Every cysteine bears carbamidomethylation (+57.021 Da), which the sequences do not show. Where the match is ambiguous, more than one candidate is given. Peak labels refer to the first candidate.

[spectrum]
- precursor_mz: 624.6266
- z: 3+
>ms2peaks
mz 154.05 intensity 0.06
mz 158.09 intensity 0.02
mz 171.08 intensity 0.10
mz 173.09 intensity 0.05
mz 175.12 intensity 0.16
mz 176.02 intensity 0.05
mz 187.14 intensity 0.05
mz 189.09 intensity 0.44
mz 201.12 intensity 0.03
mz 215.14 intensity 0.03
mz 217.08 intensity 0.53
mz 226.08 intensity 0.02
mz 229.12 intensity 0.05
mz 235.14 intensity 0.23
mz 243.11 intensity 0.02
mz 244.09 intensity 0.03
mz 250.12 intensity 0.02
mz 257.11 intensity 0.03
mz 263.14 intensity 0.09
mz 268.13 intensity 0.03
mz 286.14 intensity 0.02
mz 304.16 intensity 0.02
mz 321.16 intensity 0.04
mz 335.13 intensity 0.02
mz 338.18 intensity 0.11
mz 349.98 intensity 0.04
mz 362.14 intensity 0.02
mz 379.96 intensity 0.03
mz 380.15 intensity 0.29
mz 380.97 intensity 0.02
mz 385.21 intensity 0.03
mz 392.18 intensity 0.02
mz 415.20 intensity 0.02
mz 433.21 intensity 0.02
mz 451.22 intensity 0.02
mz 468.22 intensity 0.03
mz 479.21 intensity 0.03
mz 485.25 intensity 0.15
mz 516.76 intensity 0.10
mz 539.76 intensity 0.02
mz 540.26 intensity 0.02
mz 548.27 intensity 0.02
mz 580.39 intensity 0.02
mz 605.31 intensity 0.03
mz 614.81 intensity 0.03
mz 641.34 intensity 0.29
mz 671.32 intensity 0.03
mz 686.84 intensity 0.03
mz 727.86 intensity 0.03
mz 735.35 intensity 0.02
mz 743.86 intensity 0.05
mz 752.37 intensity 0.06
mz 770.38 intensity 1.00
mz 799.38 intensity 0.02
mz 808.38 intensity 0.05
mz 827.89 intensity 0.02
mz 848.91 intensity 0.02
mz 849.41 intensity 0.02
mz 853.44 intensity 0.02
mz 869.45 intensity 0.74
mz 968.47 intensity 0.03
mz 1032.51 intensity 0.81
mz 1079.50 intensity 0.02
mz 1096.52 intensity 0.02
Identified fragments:
a2	229.12
b2	257.11
y9-18^2	539.76
y9-17^2	540.26
y10^2	605.31
y11^2	686.84
y12-17^2	735.35
y12^2	743.86
y13-18^2	799.38
y13^2	808.38
y7	853.44
y8	968.47
y9-17	1079.50
y9	1096.52
Rank 1: [Formyl]-DIENYIQDGKDDYKK (35%); else anything else (65%)

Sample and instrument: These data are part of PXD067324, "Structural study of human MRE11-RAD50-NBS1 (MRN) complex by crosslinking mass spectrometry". Sampled organism(s): Homo sapiens. Digestion enzyme: trypsin. Acquisition was done on Orbitrap Exploris 480. The peak lists were processed by MaxQuant, which moves fragments of known charge to their 1+ m/z.